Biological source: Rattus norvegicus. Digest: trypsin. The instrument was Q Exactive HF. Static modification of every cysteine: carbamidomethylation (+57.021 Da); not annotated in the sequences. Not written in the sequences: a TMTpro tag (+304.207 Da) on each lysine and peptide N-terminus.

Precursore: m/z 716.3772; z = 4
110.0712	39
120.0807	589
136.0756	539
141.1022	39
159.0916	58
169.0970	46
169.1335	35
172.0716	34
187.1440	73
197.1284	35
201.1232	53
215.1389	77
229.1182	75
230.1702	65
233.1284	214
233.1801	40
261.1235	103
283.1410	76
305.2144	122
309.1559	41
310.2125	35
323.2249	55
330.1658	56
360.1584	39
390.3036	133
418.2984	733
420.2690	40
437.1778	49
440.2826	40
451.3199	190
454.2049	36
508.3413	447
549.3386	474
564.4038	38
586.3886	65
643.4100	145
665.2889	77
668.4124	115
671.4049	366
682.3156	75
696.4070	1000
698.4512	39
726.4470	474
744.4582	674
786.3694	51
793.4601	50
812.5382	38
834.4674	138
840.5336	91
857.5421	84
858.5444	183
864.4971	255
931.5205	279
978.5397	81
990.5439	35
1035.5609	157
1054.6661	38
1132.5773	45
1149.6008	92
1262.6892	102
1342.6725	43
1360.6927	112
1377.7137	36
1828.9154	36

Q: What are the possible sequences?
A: IMFPANGNIDLMYFPYYGK
Match confidence: 99%
Competing matches: none in contention

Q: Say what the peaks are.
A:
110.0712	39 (?)
120.0807	589 (F immonium)
136.0756	539 (Y immonium)
141.1022	39 (int. PA-CO)
159.0916	58 (?)
169.0970	46 (int. PA)
169.1335	35 (?)
172.0716	34 (int. NG)
187.1440	73 (?)
197.1284	35 (?)
201.1232	53 (int. ID-CO)
215.1389	77 (?)
229.1182	75 (int. ID)
230.1702	65 (?)
233.1284	214 (int. PY-CO)
233.1801	40 (?)
261.1235	103 (int. PY)
283.1410	76 (int. PAN)
305.2144	122 (whole tag)
309.1559	41 (?)
310.2125	35 (?)
323.2249	55 (?)
330.1658	56 (?)
360.1584	39 (int. DLM)
390.3036	133 (a1)
418.2984	733 (b1)
420.2690	40 (?)
437.1778	49 (?)
440.2826	40 (?)
451.3199	190 (y1)
454.2049	36 (int. PANGN)
508.3413	447 (y2)
549.3386	474 (b2)
564.4038	38 (?)
586.3886	65 (?)
643.4100	145 (?)
665.2889	77 (?)
668.4124	115 (a3)
671.4049	366 (y3)
682.3156	75 (?)
696.4070	1000 (b3)
698.4512	39 (?)
726.4470	474 (?)
744.4582	674 (?)
786.3694	51 (?)
793.4601	50 (b4)
812.5382	38 (?)
834.4674	138 (y4)
840.5336	91 (?)
857.5421	84 (?)
858.5444	183 (?)
864.4971	255 (b5)
931.5205	279 (y5)
978.5397	81 (b6)
990.5439	35 (?)
1035.5609	157 (b7)
1054.6661	38 (?)
1132.5773	45 (b8-NH3)
1149.6008	92 (b8)
1262.6892	102 (b9)
1342.6725	43 (?)
1360.6927	112 (b10-NH3)
1377.7137	36 (b10)
1828.9154	36 (?)

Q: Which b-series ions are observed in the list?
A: b1, b2, b3, b4, b5, b6, b7, b8, b9 and b10.

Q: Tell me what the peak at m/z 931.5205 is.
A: The peak at m/z 931.5205 is assigned to y5, which represents the last 5 residues (PYYGK), charge 1+.